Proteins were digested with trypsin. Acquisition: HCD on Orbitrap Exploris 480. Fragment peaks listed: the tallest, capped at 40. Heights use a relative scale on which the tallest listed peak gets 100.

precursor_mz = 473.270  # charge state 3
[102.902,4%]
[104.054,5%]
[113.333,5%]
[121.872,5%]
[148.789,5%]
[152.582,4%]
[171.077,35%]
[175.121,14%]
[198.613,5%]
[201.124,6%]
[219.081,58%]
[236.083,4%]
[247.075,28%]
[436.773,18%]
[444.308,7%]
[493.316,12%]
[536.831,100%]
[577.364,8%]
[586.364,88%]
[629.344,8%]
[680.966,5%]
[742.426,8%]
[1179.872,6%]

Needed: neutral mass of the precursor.
Computed: 1416.788 Da. Method: (m/z − 1.00728) × 3.

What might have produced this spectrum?
DMVSLLLSDLRR
Certainty: confident

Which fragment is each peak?
104.054 [Imm-M]; 175.121 [y1]; 201.124 [int SL]; 219.081 [a2]; 247.075 [b2]; 436.773 [y7(2+)]; 444.308 [y3]; 493.316 [y8(2+)]; 536.831 [y9(2+)]; 577.364 [y10-H2O(2+)]; 586.364 [y10(2+)]; 629.344 [y5-NH3]; 742.426 [y6-NH3]

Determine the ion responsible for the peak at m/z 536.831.
For m/z 536.831, the assignment is y9(2+): the last 9 residues (SLLLSDLRR), charge 2+.